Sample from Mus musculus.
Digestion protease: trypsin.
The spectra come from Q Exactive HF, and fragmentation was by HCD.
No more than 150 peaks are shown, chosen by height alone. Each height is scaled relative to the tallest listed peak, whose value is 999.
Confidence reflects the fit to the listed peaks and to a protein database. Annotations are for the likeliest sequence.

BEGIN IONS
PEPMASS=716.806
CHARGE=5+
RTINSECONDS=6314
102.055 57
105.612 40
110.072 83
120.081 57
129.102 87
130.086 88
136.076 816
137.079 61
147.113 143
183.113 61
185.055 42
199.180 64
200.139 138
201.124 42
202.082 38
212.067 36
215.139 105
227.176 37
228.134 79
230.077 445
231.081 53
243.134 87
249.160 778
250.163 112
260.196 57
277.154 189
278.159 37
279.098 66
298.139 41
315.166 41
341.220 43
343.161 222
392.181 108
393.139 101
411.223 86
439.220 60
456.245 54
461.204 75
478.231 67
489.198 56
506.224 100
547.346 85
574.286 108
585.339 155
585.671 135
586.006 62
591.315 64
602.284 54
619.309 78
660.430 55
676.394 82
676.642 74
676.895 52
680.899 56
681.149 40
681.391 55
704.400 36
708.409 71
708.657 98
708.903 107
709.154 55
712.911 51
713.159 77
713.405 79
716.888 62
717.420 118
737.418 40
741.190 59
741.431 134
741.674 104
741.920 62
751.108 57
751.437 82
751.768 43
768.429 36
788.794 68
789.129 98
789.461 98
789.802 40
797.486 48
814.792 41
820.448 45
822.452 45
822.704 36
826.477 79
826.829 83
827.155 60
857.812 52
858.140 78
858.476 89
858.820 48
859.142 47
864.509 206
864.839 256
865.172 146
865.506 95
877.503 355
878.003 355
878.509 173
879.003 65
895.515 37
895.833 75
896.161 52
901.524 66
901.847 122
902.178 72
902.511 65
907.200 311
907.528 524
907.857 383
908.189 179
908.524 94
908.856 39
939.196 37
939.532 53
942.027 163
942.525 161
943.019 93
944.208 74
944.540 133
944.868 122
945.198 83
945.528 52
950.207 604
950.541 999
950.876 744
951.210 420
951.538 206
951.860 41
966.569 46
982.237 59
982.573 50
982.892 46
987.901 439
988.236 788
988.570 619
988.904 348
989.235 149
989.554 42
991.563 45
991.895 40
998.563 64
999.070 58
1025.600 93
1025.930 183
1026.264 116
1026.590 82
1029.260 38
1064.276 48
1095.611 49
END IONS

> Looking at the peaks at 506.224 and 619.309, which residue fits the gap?
Gap of 113.085 observed, consistent with residue mass 113.084 for leucine or isoleucine (L/I).

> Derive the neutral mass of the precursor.
With 1.00728 as the proton mass, (m/z − 1.00728) × 5 = 3578.994 Da.

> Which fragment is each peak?
y1 147.113
y2 260.196
y5 547.346
y6 660.430
y7 797.486
y15^2 877.503
y15^3 585.339
y16^2 942.027
y17^2 998.563
y19^3 751.108
y20^3 788.794
y22^3 864.509
y23^3 907.200
y24^3 950.207
y25^3 987.901
y26^3 1025.600
b2 277.154
b3 392.181
b4 506.224
b5 619.309
y1-H2O 129.102
y1-NH3 130.086
y17-H2O^2 989.554
b4-NH3 489.198
b5-NH3 602.284
a2 249.160
a4 478.231
a5 591.315
precursor-NH3^5 713.405
internal IS-H2O 183.113
internal LL-CO 199.180
internal NL-CO 200.139
internal IS 201.124
internal DN-CO 202.082
internal LE-CO 215.139
internal LL 227.176
internal NL 228.134
internal DN 230.077
internal LE 243.134
internal YD 279.098
internal NLL 341.220
internal DNL 343.161
internal YDN 393.139
internal DNLL 456.245
internal EPFS 461.204
immonium E 102.055
immonium H 110.072
immonium F 120.081
immonium Y 136.076
immonium Y M+1 137.079
internal DN M+1 231.081
a2 M+1 250.163
b2 M+1 278.159
y15^3 M+1 585.671
y15^3 M+2 586.006
y19^3 M+1 751.437
y19^3 M+2 751.768
y20^3 M+1 789.129
y20^3 M+2 789.461
y20^3 M+3 789.802
y22^3 M+1 864.839
y22^3 M+2 865.172
y22^3 M+3 865.506
y15^2 M+1 878.003
y15^2 M+2 878.509
y15^2 M+3 879.003
y23^3 M+1 907.528
y23^3 M+2 907.857
y23^3 M+3 908.189
y16^2 M+1 942.525
y16^2 M+2 943.019
y24^3 M+1 950.541
y24^3 M+2 950.876
y24^3 M+3 951.210
y25^3 M+1 988.236
y25^3 M+2 988.570
y25^3 M+3 988.904
y17^2 M+1 999.070
y26^3 M+1 1025.930
y26^3 M+2 1026.264
y26^3 M+3 1026.590

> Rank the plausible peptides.
LYDNLLEQNLIRVIEPFSRVQIEHISSLIK [99%]

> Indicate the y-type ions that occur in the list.
y1, y2, y5, y6, y7, y15, y16, y17, y19, y20, y22, y23, y24, y25 and y26.